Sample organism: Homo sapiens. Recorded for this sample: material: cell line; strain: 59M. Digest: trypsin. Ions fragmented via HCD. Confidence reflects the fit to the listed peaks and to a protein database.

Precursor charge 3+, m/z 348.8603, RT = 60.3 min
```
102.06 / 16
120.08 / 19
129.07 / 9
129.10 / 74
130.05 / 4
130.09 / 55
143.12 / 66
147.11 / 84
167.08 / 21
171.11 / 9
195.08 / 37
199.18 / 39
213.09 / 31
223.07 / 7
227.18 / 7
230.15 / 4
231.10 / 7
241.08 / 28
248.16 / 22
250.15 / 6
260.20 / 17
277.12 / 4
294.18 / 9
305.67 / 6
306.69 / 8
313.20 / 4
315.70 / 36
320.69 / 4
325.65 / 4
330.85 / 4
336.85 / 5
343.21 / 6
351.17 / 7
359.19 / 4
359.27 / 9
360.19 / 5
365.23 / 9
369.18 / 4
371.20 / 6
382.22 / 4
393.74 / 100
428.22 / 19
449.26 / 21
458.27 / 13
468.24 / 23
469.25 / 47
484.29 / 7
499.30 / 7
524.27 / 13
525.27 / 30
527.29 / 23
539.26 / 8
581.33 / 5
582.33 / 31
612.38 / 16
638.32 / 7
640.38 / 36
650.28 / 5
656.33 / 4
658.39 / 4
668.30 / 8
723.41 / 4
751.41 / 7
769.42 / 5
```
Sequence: EEGVRDVLK
P(correct): 0.99
Modified residues: none | Monoisotopic mass: 1043.5611 Da | Error: -2.0 ppm | Share of listed intensity explained: 47% | From protein: Isoleucine--tRNA ligase, cytoplasmic (IARS1, P41252) | Order not fixed by the main ion series: R5-D6
Fragment ions:
```
102.06 / 16 <a(1)>
120.08 / 19 <n/a>
129.07 / 9 <n/a>
129.10 / 74 <y(1)-18>
130.05 / 4 <n/a>
130.09 / 55 <y(1)-17>
143.12 / 66 <n/a>
147.11 / 84 <y(1)>
167.08 / 21 <n/a>
171.11 / 9 <n/a>
195.08 / 37 <n/a>
199.18 / 39 <n/a>
213.09 / 31 <n/a>
223.07 / 7 <n/a>
227.18 / 7 <n/a>
230.15 / 4 <n/a>
231.10 / 7 <a(2)>
241.08 / 28 <b(2)-18>
248.16 / 22 <n/a>
250.15 / 6 <n/a>
260.20 / 17 <y(2)>
277.12 / 4 <n/a>
294.18 / 9 <n/a>
305.67 / 6 <n/a>
306.69 / 8 <y(5)-18(2+)>
313.20 / 4 <int(GVR)>
315.70 / 36 <y(5)(2+)>
320.69 / 4 <n/a>
325.65 / 4 <n/a>
330.85 / 4 <n/a>
336.85 / 5 <n/a>
343.21 / 6 <n/a>
351.17 / 7 <n/a>
359.19 / 4 <n/a>
359.27 / 9 <y(3)>
360.19 / 5 <n/a>
365.23 / 9 <y(6)(2+)>
369.18 / 4 <n/a>
371.20 / 6 <int(VRD)>
382.22 / 4 <n/a>
393.74 / 100 <y(7)(2+)>
428.22 / 19 <int(GVRD)>
449.26 / 21 <y(8)-18(2+)>
458.27 / 13 <y(8)(2+)>
468.24 / 23 <n/a>
469.25 / 47 <n/a>
484.29 / 7 <int(RDVL)>
499.30 / 7 <n/a>
524.27 / 13 <n/a>
525.27 / 30 <n/a>
527.29 / 23 <n/a>
539.26 / 8 <n/a>
581.33 / 5 <n/a>
582.33 / 31 <n/a>
612.38 / 16 <y(5)-18>
638.32 / 7 <n/a>
640.38 / 36 <n/a>
650.28 / 5 <n/a>
656.33 / 4 <n/a>
658.39 / 4 <n/a>
668.30 / 8 <b(6)-18>
723.41 / 4 <n/a>
751.41 / 7 <n/a>
769.42 / 5 <n/a>
```